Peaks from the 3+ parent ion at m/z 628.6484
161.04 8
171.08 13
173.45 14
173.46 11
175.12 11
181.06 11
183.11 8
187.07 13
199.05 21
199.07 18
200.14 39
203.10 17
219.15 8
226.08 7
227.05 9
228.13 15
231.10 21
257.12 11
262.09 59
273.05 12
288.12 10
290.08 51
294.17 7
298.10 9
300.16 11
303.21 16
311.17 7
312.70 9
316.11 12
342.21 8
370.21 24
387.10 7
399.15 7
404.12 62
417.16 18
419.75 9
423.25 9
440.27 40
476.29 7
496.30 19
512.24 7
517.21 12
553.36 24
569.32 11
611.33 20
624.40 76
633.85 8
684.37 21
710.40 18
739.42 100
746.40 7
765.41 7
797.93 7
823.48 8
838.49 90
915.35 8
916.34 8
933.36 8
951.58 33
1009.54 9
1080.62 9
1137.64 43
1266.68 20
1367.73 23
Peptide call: C(cam)ENITEGEIVDAIHRK
Certainty: very high
Chemical formula: C78H130N24O28S
Mass error: +1.4 ppm
Share of listed intensity explained: 78%
Bond coverage: 13 of 15
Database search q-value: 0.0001
Observed mass: 1882.923 Da
Residues the ladder does not order: C1-E2, R15-K16
Labelled peaks: [(739.42, "y6"), (838.49, "y7"), (624.40, "y5"), (404.12, "b3"), (262.09, "a2"), (290.08, "b2"), (1137.64, "y10"), (440.27, "y3"), (200.14, "int NI-CO"), (951.58, "y8"), (553.36, "y4"), (370.21, "y6²⁺"), (1367.73, "y12"), (231.10, "int TE"), (684.37, "y12²⁺"), (1266.68, "y11"), (417.16, "int TEGE"), (203.10, "int TE-CO"), (303.21, "y2"), (228.13, "int NI"), (187.07, "int EG"), (517.21, "b4"), (316.11, "int EGE"), (569.32, "y10²⁺"), (300.16, "int GEI"), (288.12, "int TEG"), (419.75, "y7²⁺"), (312.70, "y5²⁺"), (298.10, "int EGE-H2O"), (1080.62, "y9"), (423.25, "y3-NH3"), (933.36, "b8"), (915.35, "b8-H2O"), (633.85, "y11²⁺"), (916.34, "b8-NH3"), (294.17, "int HR"), (387.10, "b3-NH3"), (476.29, "y8²⁺"), (797.93, "y14²⁺")]

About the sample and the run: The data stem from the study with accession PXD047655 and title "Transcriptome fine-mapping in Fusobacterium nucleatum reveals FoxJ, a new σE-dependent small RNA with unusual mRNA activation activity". The sample originates from Fusobacterium nucleatum subsp. nucleatum ATCC 23726. The sample: strain: ATCC 23726; material: cells; genome: NZ_CP028109.1. Protein cleavage by trypsin. Fragment spectra were generated by HCD and measured on Orbitrap Fusion.